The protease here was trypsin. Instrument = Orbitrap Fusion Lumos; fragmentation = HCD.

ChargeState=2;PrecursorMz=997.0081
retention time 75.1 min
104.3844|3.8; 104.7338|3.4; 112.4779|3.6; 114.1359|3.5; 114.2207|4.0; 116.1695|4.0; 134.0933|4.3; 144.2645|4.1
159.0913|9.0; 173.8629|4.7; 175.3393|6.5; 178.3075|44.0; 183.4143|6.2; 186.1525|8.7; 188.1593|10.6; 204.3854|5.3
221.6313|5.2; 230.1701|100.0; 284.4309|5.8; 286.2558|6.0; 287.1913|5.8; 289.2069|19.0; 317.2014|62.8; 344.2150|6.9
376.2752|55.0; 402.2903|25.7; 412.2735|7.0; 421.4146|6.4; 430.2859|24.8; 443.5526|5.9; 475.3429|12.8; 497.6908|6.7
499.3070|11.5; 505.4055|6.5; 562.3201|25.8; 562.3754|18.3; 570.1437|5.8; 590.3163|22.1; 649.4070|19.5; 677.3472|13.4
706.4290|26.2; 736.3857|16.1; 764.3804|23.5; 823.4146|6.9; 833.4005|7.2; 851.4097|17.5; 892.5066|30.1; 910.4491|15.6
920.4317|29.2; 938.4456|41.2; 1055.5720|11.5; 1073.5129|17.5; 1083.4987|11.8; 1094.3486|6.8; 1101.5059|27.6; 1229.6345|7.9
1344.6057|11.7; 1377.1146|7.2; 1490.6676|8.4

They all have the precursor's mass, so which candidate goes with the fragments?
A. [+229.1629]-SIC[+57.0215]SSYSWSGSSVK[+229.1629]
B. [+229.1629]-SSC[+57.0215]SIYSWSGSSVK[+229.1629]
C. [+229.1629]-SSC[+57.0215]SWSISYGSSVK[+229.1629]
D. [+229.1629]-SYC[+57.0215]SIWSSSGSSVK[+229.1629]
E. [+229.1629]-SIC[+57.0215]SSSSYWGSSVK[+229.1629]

Chosen: E ([+229.1629]-SIC[+57.0215]SSSSYWGSSVK[+229.1629]). In terms of matched b and y ions, the counts are 12 for A, 9 for B, 7 for C, 7 for D and 17 for E.

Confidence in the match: 99%
Ion assignments: 376.2752 is y1 +K[+229.1629], 475.3429 is y2 +V, 562.3754 is y3 +S, 649.4070 is y4 +S, 706.4290 is y5 +G, 892.5066 is y6 +W, 1055.5720 is y7 +Y, 1229.6345 is y9 +SS, 317.2014 is b1 +[+229.1629]-S, 430.2859 is b2 +I, 590.3163 is b3 +C[+57.0215], 677.3472 is b4 +S, 764.3804 is b5 +S, 851.4097 is b6 +S, 938.4456 is b7 +S, 1101.5059 is b8 +Y, 1344.6057 is b10 +WG, 412.2735 is b2-18, 833.4005 is b6-18, 920.4317 is b7-18, 1083.4987 is b8-18, 289.2069 is a1, 402.2903 is a2, 562.3201 is a3, 736.3857 is a5, 823.4146 is a6, 910.4491 is a7, 1073.5129 is a8, 159.0913 is imm W, 230.1701 is tag ion